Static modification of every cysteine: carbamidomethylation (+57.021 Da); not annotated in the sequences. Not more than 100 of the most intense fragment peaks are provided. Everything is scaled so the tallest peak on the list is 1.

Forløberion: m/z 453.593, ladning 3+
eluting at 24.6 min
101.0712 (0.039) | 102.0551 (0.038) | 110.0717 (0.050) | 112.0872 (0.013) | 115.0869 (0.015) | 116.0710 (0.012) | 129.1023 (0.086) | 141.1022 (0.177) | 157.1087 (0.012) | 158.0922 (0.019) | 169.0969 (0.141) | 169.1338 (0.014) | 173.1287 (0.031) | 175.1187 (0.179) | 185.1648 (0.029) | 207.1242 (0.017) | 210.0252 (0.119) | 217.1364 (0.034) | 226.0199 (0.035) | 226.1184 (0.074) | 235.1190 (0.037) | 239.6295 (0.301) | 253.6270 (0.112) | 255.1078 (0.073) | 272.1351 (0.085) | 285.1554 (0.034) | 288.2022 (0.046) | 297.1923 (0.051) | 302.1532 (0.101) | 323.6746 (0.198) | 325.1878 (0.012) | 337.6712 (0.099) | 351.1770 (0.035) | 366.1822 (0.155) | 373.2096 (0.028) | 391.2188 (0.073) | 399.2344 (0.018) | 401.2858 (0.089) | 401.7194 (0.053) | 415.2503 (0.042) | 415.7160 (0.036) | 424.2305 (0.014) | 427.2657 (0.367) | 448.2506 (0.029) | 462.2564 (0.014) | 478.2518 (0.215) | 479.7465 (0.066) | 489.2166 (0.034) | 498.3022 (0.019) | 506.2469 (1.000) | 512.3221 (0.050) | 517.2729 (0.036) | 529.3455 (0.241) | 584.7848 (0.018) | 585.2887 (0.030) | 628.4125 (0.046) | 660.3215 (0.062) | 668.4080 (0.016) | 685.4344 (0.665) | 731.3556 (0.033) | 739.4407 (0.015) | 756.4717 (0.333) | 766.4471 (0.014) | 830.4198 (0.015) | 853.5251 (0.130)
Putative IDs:
1. DRPHPAGVQLLR	99%
PTMs: none | Matched intensity: 80% | Backbone bonds with an ion: 10 of 11 | Protein's organism: Toxoplasma gondii | Measured neutral mass: 1357.757 Da | Stretches of unproven order: P3-H4
Fragment matches:
| m/z | ion |
|---|---|
| 101.0712 | imm. Q |
| 110.0717 | imm. H |
| 112.0872 | imm. R-NH3 |
| 141.1022 | internal-PA-CO |
| 157.1087 | y1-H2O |
| 158.0922 | y1-NH3 |
| 169.0969 | internal-PA |
| 175.1187 | y1 |
| 207.1242 | internal-PH-CO |
| 226.1184 | internal-PAG |
| 235.1190 | internal-PH |
| 253.6270 | b4++ |
| 255.1078 | b2-NH3 |
| 272.1351 | b2 |
| 285.1554 | internal-GVQ |
| 288.2022 | y2 |
| 302.1532 | b5++ |
| 325.1878 | internal-PAGV |
| 337.6712 | b6++ |
| 351.1770 | b3-H2O |
| 366.1822 | b7++ |
| 391.2188 | internal-RPH |
| 401.2858 | y3 |
| 415.2503 | y11+++ |
| 415.7160 | b8++ |
| 427.2657 | y8++ |
| 478.2518 | a4 |
| 479.7465 | b9++ |
| 489.2166 | b4-NH3 |
| 506.2469 | b4 |
| 512.3221 | y4-NH3 |
| 529.3455 | y4 |
| 585.2887 | b5-H2O |
| 628.4125 | y5 |
| 668.4080 | y6-NH3 |
| 685.4344 | y6 |
| 731.3556 | b7 |
| 739.4407 | y7-NH3 |
| 756.4717 | y7 |
| 830.4198 | b8 |
| 853.5251 | y8 |

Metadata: The specimen is from Toxoplasma gondii RH. Experimental condition: strain: RH Δku80 TATi; material: tachyzoites; treatment: biotin; dose: 150 µM; time: 24 h; medium: ED1 medium in human foreskin fibroblasts; extract: streptavidin pulldown. For digestion, trypsin was used. Acquired on Q Exactive.